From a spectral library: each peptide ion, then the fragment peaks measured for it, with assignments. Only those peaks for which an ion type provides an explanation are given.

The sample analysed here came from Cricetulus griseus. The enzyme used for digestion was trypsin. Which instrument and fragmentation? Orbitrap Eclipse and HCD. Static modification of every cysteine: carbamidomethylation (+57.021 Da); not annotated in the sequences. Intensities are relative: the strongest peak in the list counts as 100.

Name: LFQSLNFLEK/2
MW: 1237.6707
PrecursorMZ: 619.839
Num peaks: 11
129.102 72 y1-H2O
130.086 15 y1-NH3
147.113 38 y1
233.164 100 a2
261.159 24 b2
480.764 43 y8-H2O^2
536.300 16 y4
650.345 28 y5
850.464 78 y7
961.498 44 y8-NH3
978.528 51 y8
Assignment confidence: 0.99

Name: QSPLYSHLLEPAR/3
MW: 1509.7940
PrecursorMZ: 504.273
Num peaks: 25
175.119 43 y1
188.103 27 a2
198.087 33 b2-H2O
199.070 16 b2-NH3
216.098 27 b2
296.122 23 b3-NH3
338.180 23 internal SHL
343.206 64 y3
398.191 21 b7-H2O^2
418.243 34 y7^2
432.575 46 y11^3
461.753 17 y8^2
472.250 47 y4
498.269 35 precursor-H2O^3
498.601 41 precursor-NH3^3
543.289 44 y9^2
585.335 100 y5
598.291 16 internal PLYSH
599.825 24 y10^2
600.326 25 y10^2 isotope
648.353 49 y11^2
698.419 59 y6
835.471 15 y7
922.504 29 y8
1085.557 18 y9
Assignment confidence: 0.99